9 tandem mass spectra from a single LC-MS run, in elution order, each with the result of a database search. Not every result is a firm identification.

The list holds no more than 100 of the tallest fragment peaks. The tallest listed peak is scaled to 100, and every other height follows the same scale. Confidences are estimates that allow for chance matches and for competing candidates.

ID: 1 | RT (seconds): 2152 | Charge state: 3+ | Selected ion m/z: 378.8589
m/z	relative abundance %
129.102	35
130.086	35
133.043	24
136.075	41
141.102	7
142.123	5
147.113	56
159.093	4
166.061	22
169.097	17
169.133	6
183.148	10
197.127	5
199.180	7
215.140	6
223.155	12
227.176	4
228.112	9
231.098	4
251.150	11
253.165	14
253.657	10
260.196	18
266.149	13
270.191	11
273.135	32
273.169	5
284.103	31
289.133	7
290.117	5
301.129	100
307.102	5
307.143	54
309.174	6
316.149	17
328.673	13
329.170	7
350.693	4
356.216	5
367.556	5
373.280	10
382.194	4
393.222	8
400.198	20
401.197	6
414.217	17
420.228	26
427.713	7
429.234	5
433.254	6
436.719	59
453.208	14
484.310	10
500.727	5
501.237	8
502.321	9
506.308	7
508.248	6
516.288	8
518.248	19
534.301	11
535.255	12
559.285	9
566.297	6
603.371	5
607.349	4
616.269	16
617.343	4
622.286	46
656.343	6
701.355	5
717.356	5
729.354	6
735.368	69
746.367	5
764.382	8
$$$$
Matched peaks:
147.113 → y1+
307.143 → y2+
420.228 → y3+
535.255 → y4+
622.286 → y5+
735.368 → y6+
436.719 → y7++
518.248 → y8++
400.198 → b3+
129.102 → y1-H2O+
130.086 → y1-NH3+
289.133 → y2-H2O+
290.117 → y2-NH3+
717.356 → y6-H2O+
427.713 → y7-H2O++
382.194 → b3-H2O+
316.149 → int. LSD
414.217 → int. YHL
429.234 → int. LSDL
453.208 → int. HLSD
133.043 → imm. C(cam)
136.075 → imm. Y
Best match: VYHLSDLC(+57.02)K (confidence 0.99)
Modified residues: carbamidomethylation on C8 | Molecular formula: C50H79N13O15S | Peptide ends: one end was not made by the enzyme

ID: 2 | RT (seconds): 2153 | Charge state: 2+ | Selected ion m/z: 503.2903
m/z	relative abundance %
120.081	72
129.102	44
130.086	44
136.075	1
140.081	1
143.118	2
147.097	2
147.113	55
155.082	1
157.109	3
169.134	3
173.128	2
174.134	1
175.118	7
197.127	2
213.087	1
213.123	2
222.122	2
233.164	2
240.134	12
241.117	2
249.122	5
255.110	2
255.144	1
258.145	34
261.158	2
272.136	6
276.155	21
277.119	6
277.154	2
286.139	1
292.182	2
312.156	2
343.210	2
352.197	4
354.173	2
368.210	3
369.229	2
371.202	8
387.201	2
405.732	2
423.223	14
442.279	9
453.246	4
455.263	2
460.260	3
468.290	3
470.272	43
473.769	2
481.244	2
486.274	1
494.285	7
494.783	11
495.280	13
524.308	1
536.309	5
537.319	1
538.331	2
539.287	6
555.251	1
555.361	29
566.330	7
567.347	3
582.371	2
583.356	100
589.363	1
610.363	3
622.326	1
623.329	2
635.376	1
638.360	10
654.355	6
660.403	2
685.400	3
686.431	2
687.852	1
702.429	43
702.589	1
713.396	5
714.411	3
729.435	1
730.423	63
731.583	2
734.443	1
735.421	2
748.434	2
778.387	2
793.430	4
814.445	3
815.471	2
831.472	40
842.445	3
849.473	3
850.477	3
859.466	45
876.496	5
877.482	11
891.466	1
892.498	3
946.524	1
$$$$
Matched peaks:
147.113 → y1+
276.155 → y2+
423.223 → y3+
536.309 → y4+
635.376 → y5+
734.443 → y6+
849.473 → y7+
272.136 → b2+
371.202 → b3+
470.272 → b4+
583.356 → b5+
292.182 → b5++
730.423 → b6+
859.466 → b7+
129.102 → y1-H2O+
130.086 → y1-NH3+
258.145 → y2-H2O+
255.110 → b2-NH3+
354.173 → b3-NH3+
453.246 → b4-NH3+
566.330 → b5-NH3+
713.396 → b6-NH3+
842.445 → b7-NH3+
343.210 → a3+
442.279 → a4+
555.361 → a5+
702.429 → a6+
831.472 → a7+
494.285 → precursor-H2O++
233.164 → int. LF-CO
249.122 → int. FE-CO
261.158 → int. LF
277.119 → int. FE
120.081 → imm. F
850.477 → y7+ isotope
Best match: RDVVLFEK (confidence 0.99)
Modified residues: none | Molecular formula: C46H76N12O13 | Peptide ends: one end was not made by the enzyme

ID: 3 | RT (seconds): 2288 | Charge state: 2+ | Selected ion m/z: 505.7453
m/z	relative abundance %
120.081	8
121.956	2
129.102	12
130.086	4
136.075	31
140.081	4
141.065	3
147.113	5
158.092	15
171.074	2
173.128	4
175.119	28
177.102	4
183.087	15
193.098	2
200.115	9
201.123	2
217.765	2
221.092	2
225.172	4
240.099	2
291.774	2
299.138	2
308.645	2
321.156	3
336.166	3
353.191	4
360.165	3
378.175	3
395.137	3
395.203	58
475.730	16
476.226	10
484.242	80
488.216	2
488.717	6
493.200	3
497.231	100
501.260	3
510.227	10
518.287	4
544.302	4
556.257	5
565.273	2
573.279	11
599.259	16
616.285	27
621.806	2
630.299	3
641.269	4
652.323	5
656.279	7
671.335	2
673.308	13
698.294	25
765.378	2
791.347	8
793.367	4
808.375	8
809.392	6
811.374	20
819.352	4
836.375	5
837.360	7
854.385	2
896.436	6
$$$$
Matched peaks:
175.119 → y1+
395.203 → y3+
510.227 → y4+
641.269 → y5+
698.294 → y6+
811.374 → y7+
200.115 → b1+
501.260 → b4+
616.285 → b5+
308.645 → b5++
673.308 → b6+
836.375 → b7+
158.092 → y1-NH3+
321.156 → y2-NH3+
378.175 → y3-NH3+
493.200 → y4-NH3+
793.367 → y7-H2O+
353.191 → b3-NH3+
599.259 → b5-NH3+
656.279 → b6-NH3+
819.352 → b7-NH3+
808.375 → a7+
497.231 → precursor-NH3++
193.098 → int. GY-CO
221.092 → int. GY
136.075 → imm. Y
Best match: (+43.01)-RLGMDGYR (confidence 0.90)
Modified residues: carbamylation on the N-terminus | Molecular formula: C41H67N15O13S

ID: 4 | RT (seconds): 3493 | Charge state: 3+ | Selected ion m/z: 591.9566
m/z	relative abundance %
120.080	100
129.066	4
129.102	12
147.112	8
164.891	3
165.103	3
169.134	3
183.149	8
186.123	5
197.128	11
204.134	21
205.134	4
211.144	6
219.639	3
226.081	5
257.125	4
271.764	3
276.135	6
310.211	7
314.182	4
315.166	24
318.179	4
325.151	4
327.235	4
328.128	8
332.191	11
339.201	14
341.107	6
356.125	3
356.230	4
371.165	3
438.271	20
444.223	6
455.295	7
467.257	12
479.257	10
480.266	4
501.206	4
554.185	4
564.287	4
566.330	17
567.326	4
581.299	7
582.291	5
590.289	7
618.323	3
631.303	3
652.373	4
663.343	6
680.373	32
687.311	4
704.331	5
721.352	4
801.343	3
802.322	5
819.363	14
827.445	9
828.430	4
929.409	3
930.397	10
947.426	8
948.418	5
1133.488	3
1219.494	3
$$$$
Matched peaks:
147.112 → y1+
204.134 → y2+
332.191 → y3+
479.257 → y4+
590.289 → y5+
704.331 → y6+
819.363 → y7+
947.426 → y8+
197.128 → b2+
310.211 → b3+
438.271 → b4+
566.330 → b5+
680.373 → b6+
827.445 → b7+
129.102 → y1-H2O+
186.123 → y2-H2O+
314.182 → y3-H2O+
315.166 → y3-NH3+
687.311 → y6-NH3+
801.343 → y7-H2O+
929.409 → y8-H2O+
930.397 → y8-NH3+
663.343 → b6-NH3+
169.134 → a2+
652.373 → a6+
183.149 → int. PL-CO
211.144 → int. PL
226.081 → int. NQ(-17.03)
257.125 → int. QQ
276.135 → int. FQ
339.201 → int. PLQ
341.107 → int. DNQ(-17.03)
371.165 → int. QQN
467.257 → int. PLQQ
501.206 → int. NQ(-17.03)FQ
120.080 → imm. F
Best match: VPLQQNFQDNQ(-17.03)FQGK (confidence 0.40) or VPLQQNFQDN(-17.03)QFQGK (confidence 0.35) or anything else (confidence 0.25)
Positional isomers that this scan does not fully resolve.

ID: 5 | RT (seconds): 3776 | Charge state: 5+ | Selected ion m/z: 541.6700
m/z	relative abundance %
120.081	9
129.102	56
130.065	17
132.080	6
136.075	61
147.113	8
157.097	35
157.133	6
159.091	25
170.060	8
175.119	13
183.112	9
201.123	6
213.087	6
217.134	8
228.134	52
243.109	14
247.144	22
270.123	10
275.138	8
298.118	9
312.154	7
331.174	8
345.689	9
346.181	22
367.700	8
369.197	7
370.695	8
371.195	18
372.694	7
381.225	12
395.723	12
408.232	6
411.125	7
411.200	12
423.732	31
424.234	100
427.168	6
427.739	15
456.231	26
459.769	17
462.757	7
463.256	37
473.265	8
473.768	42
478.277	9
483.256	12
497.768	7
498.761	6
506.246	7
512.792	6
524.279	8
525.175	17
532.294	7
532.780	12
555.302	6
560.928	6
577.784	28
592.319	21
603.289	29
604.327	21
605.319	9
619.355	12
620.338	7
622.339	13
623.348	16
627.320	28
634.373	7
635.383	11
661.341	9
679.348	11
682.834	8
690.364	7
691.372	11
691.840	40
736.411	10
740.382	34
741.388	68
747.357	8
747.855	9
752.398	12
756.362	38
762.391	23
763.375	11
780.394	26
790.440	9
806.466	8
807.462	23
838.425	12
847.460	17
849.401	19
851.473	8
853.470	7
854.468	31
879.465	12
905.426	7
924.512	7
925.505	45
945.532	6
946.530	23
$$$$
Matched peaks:
175.119 → y1+
369.197 → y3+
456.231 → y4+
555.302 → y5+
741.388 → y6+
371.195 → y6++
838.425 → y7+
497.768 → y8++
577.784 → y9++
627.320 → y10++
691.840 → y11++
756.362 → y12++
849.401 → y13++
381.225 → b3+
478.277 → b4+
592.319 → b5+
679.348 → b6+
780.394 → b7+
879.465 → b8+
411.200 → y7-NH3++
682.834 → y11-H2O++
747.357 → y12-H2O++
747.855 → y12-NH3++
661.341 → b6-H2O+
331.174 → b6-H2O++
762.391 → b7-H2O+
763.375 → b7-NH3+
851.473 → a8+
159.091 → imm. W
Best match: (-18.01)-EIRPNSTVQWEEVC(+57.02)RPWVSGHR (confidence 0.70) or anything else (confidence 0.30)

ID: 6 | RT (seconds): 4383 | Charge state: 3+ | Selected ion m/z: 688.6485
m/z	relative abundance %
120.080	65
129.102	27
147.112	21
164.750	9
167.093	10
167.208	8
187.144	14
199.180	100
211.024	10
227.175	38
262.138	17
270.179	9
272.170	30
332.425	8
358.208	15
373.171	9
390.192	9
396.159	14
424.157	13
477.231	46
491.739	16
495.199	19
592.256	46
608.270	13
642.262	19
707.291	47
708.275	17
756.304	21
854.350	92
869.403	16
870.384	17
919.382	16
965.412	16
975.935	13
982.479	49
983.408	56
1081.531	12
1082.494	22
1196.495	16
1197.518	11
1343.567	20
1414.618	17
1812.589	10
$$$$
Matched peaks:
147.112 → y1+
262.138 → y2+
390.192 → y3+
477.231 → y4+
592.256 → y5+
707.291 → y6+
854.350 → y7+
983.408 → y8+
1196.495 → y10+
1343.567 → y11+
1414.618 → y12+
919.382 → y16++
975.935 → y17++
227.175 → b2+
982.479 → b9+
491.739 → b9++
1081.531 → b10+
129.102 → y1-H2O+
373.171 → y3-NH3+
199.180 → a2+
424.157 → int. NN(+0.98)GH
120.080 → imm. F
Best match: ILNN(+0.98)GHAFNVEFDDSQDK (confidence 0.80) or ILN(+0.98)NGHAFNVEFDDSQDK (confidence 0.15)
Positional isomers that this scan does not fully resolve.

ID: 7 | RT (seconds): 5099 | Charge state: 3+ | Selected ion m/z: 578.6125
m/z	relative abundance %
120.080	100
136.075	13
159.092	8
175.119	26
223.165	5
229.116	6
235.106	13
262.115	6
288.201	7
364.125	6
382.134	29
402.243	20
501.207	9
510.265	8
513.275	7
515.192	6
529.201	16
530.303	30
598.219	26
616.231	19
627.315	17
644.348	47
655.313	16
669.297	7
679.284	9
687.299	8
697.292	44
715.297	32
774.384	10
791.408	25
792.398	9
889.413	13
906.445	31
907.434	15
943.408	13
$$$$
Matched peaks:
175.119 → y1+
288.201 → y2+
402.243 → y3+
530.303 → y4+
644.348 → y5+
791.408 → y6+
906.445 → y7+
510.265 → y8++
382.134 → b3+
529.201 → b4+
616.231 → b5+
715.297 → b6+
943.408 → b8+
513.275 → y4-NH3+
627.315 → y5-NH3+
774.384 → y6-NH3+
889.413 → y7-NH3+
364.125 → b3-H2O+
598.219 → b5-H2O+
697.292 → b6-H2O+
501.207 → a4+
229.116 → int. ID
235.106 → int. FS
262.115 → int. FN
120.080 → imm. F
Best match: EDHFSVIDFNQNIR (confidence 0.99)
Modified residues: none | Molecular formula: C76H112N22O25 | Peptide ends: one end was not made by the enzyme

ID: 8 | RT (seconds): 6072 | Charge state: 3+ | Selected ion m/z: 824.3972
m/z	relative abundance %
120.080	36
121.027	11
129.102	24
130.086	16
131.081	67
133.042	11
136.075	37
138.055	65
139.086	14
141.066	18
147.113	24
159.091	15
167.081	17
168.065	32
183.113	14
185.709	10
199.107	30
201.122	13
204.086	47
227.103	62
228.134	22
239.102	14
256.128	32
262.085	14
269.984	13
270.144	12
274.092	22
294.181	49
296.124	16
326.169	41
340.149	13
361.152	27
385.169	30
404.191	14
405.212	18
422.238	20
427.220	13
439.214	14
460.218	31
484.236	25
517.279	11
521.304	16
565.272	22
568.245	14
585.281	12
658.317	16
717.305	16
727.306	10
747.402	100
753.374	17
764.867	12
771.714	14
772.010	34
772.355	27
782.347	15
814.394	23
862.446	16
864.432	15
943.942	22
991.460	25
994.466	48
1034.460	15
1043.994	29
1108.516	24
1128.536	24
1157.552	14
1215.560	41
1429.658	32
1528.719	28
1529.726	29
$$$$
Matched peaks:
147.113 → y1+
294.181 → y2+
422.238 → y3+
521.304 → y4+
747.402 → y6+
862.446 → y7+
991.460 → y8+
1128.536 → y9+
1215.560 → y10+
1429.658 → y12+
1528.719 → y13+
764.867 → y13++
814.394 → y14++
943.942 → y16++
994.466 → y17++
1043.994 → y18++
1108.516 → y19++
256.128 → b2+
385.169 → b3+
484.236 → b4+
585.281 → b5+
1157.552 → b10+
129.102 → y1-H2O+
130.086 → y1-NH3+
405.212 → y3-NH3+
727.306 → b6-H2O+
131.081 → a1+
228.134 → a2+
183.113 → int. VT-H2O
199.107 → int. PE-CO
201.122 → int. VT
227.103 → int. PE
262.085 → int. TC(+57.02)
326.169 → int. PEV
361.152 → int. VTC(+57.02)
427.220 → int. PEVT
460.218 → int. VTC(+57.02)V
120.080 → imm. F
133.042 → imm. C(cam)
1529.726 → y13+ isotope
Best match: (+57.02)-TPEVTC(+57.02)VVVDVSHEDPEVQFK (confidence 0.55) or TPE(+57.02)VTC(+57.02)VVVDVSHEDPEVQFK (confidence 0.05) or anything else (confidence 0.40)
Positional isomers that this scan does not fully resolve.

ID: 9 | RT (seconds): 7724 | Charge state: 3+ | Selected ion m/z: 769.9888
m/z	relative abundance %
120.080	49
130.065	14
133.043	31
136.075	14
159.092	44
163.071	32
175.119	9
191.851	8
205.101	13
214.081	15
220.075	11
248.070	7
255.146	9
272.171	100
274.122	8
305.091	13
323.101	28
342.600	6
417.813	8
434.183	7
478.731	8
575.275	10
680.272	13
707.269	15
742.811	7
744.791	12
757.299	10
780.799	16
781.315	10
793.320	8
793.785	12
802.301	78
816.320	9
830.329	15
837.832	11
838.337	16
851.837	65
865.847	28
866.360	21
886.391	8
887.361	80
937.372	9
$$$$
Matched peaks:
163.071 → y2+
323.101 → y3+
434.183 → b3+
680.272 → b10++
744.791 → b11++
802.301 → b12++
851.837 → b13++
887.361 → b14++
305.091 → y3-H2O+
793.785 → b12-NH3++
220.075 → int. C(+57.02)S-CO
248.070 → int. C(+57.02)S
274.122 → int. IC(+57.02)
120.080 → imm. F
133.043 → imm. C(cam)
159.092 → imm. W
Best match: (+43.01)-FWGFHDC(+57.02)THQEDVAVIC(+57.02)SG (confidence 0.35) or anything else (confidence 0.65)

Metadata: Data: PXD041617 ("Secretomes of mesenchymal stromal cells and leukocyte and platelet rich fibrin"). Organism(s): Homo sapiens. The study compares the secreted proteome of human bone marrow mesenchymal stromal cells with that of leukocyte- and platelet-rich fibrin, an established growth-factor therapy, in the context of wound healing and regeneration. Conditioned media from three donors per group were analysed by label-free quantitative proteomics, with an additional pooled sample per group. Experimental condition: material: L-PRF conditioned medium; extract: conditioned medium, 3 kDa ultrafiltration. Cleaved with trypsin. Instrument = LTQ Orbitrap Elite; fragmentation = HCD.